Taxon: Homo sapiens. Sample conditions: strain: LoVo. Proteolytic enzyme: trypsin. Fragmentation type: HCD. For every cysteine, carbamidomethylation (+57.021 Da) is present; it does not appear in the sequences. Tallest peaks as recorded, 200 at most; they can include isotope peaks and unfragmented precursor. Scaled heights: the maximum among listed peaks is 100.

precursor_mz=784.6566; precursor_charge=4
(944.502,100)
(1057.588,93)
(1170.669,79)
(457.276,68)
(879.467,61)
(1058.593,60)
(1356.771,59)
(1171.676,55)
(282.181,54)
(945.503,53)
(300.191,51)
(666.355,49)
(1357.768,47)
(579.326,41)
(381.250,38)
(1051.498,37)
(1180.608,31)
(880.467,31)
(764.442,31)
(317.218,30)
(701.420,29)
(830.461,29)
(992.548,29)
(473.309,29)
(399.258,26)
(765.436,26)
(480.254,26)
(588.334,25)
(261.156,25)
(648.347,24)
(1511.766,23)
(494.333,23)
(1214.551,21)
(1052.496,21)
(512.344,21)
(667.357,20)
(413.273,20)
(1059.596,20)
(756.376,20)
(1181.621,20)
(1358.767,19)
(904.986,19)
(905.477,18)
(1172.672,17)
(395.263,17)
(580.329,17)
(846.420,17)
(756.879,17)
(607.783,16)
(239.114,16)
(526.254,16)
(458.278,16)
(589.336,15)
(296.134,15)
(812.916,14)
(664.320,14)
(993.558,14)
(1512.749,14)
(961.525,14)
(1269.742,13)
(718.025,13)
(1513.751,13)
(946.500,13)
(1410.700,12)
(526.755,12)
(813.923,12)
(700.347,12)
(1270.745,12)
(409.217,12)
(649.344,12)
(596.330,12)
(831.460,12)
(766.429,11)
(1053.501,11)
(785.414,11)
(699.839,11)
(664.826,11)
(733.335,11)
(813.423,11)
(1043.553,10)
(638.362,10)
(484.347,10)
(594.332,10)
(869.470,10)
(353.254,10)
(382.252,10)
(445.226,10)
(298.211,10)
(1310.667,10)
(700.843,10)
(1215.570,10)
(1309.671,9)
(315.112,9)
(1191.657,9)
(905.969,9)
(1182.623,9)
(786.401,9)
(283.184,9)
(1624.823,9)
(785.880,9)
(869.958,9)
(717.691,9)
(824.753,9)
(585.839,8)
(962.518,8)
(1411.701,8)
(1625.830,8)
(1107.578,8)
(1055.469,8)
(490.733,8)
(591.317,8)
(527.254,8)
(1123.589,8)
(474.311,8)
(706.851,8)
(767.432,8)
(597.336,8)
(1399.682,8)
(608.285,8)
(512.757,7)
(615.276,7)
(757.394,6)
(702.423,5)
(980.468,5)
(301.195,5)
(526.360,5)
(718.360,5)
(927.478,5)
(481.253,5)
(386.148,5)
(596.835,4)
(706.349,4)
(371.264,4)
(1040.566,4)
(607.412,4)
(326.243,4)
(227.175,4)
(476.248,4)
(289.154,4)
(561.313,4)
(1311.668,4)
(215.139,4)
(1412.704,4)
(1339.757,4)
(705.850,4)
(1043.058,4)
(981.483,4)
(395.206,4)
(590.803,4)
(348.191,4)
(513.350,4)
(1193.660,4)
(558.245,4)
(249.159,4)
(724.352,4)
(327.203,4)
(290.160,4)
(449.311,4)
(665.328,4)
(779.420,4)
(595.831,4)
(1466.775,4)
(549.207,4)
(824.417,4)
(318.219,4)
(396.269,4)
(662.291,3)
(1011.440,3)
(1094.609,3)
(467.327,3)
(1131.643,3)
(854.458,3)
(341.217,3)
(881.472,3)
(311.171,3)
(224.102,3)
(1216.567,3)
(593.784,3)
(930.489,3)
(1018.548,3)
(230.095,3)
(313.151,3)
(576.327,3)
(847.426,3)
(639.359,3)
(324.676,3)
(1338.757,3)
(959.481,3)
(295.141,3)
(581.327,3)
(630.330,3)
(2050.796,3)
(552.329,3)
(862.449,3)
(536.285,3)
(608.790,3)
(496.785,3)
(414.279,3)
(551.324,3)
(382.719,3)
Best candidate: THGIAVSPCGAYLAIITTEGMIN(deam)GLHPVNK - 99%
Elemental formula: C138H223N37O42S2
Monoisotopic mass: 3134.5893 Da
Precursor mass error: +2.6 ppm
Bond coverage: 23 of 29
Species: Homo sapiens
Peak assignments: 239.114: b2 | 261.156: y2 | 289.154: y5-NH3(2+) | 296.134: b3 | 298.211: LAI internal | 311.171: PVN internal | 315.112: PCG internal | 324.676: b7-H2O(2+) | 341.217: GIAV internal | 348.191: AYL internal | 382.719: y7(2+) | 386.148: PCGA internal | 399.258: AIIT internal | 409.217: b4 | 445.226: ITTE internal | 457.276: y4 | 458.278: y4 M+1 | 480.254: b5 | 490.733: b10(2+) | 496.785: y9(2+) | 526.254: b11(2+) | 526.755: b11(2+) M+1 | 527.254: b11(2+) M+2 | 549.207: PCGAY internal | 561.313: b6-H2O | 579.326: b6 | 580.329: b6 M+1 | 581.327: b6 M+2 | 590.803: y11(2+) | 594.332: y5 | 607.783: b12(2+) | 608.285: b12(2+) M+1 | 608.790: b12(2+) M+2 | 638.362: a7 | 639.359: a7 M+1 | 648.347: b7-H2O | 662.291: PCGAYL internal | 664.320: b13(2+) | 664.826: b13(2+) M+1 | 665.328: b13(2+) M+2 | 666.355: b7 | 667.357: b7 M+1 | 699.839: b14(2+) | 700.347: b14(2+) M+1 | 700.843: b14(2+) M+2 | 705.850: y13(2+) | 706.349: y13(2+) M+1 | 756.376: b15(2+) | 756.879: b15(2+) M+1 | 764.442: y7 | 812.916: b16(2+) | 813.423: b16(2+) M+1 | 813.923: b16(2+) M+2 | 854.458: b17-H2O(2+) | 862.449: y8-NH3 | 869.470: y16(2+) | 879.467: y8 | 880.467: y8 M+1 | 881.472: y8 M+2 | 904.986: y17(2+) | 961.525: y18(2+) | 980.468: b10 | 992.548: y9 | 993.558: y9 M+1 | 1043.058: y19(2+) | 1051.498: b11 | 1052.496: b11 M+1 | 1053.501: b11 M+2 | 1123.589: y10 | 1180.608: y11 | 1181.621: y11 M+1 | 1182.623: y11 M+2 | 1214.551: b12 | 1309.671: y12 | 1310.667: y12 M+1 | 1311.668: y12 M+2 | 1410.700: y13 | 1411.701: y13 M+1 | 1412.704: y13 M+2 | 1511.766: b15 | 1624.823: b16 | 1625.830: b16 M+1